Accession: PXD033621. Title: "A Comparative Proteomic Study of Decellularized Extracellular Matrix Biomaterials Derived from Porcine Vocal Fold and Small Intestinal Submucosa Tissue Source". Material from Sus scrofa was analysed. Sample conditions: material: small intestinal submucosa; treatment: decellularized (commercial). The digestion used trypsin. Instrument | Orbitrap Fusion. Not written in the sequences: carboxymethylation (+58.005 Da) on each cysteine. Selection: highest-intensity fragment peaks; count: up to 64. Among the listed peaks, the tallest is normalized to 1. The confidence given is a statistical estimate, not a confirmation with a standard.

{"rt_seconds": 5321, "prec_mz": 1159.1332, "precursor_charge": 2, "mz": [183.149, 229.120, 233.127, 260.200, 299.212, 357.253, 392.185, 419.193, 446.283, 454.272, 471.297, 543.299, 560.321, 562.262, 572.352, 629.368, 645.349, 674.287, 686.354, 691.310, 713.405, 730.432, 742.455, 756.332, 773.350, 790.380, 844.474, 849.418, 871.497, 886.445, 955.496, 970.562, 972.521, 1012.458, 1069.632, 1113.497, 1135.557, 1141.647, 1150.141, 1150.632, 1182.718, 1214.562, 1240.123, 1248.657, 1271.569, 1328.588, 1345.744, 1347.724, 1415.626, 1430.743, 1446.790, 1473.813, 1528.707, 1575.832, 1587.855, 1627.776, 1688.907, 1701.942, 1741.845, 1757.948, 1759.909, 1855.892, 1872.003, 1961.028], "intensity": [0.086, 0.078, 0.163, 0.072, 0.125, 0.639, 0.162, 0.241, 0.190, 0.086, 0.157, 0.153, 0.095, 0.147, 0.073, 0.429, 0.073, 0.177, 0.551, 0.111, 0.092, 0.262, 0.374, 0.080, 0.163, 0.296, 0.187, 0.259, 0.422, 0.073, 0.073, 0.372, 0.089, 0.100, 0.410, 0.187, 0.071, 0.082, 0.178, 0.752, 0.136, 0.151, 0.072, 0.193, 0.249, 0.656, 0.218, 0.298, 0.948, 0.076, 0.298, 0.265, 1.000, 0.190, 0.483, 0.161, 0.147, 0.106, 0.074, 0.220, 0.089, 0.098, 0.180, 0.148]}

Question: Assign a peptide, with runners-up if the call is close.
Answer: KAVFNGLNQM(diox)IVVELGTNPLK, probable

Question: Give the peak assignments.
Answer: 229.120 [int VE], 260.200 [y2], 299.212 [b3], 357.253 [y3], 446.283 [b4], 454.272 [y4-17], 471.297 [y4], 543.299 [b5-17], 560.321 [b5], 572.352 [y5], 629.368 [y6], 713.405 [b7-17], 730.432 [b7], 742.455 [y7], 844.474 [b8], 871.497 [y8], 955.496 [b9-17], 970.562 [y9], 1069.632 [y10], 1135.557 [b10], 1150.141 [precursor-18^2], 1150.632 [precursor-17^2], 1182.718 [y11], 1248.657 [b11], 1345.744 [y12], 1347.724 [b12], 1446.790 [b13], 1473.813 [y13], 1575.832 [b14], 1587.855 [y14], 1688.907 [b15], 1757.948 [y16], 1872.003 [y17], 1961.028 [b18]

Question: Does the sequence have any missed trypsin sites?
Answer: Cleavage was missed after K1, for a total of 1.

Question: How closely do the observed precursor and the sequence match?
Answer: The error is +0.3 ppm, given a calculated m/z of 1159.1329.

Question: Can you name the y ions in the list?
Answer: y2, y3, y4, y5, y6, y7, y8, y9, y10, y11, y12, y13, y14, y16 and y17.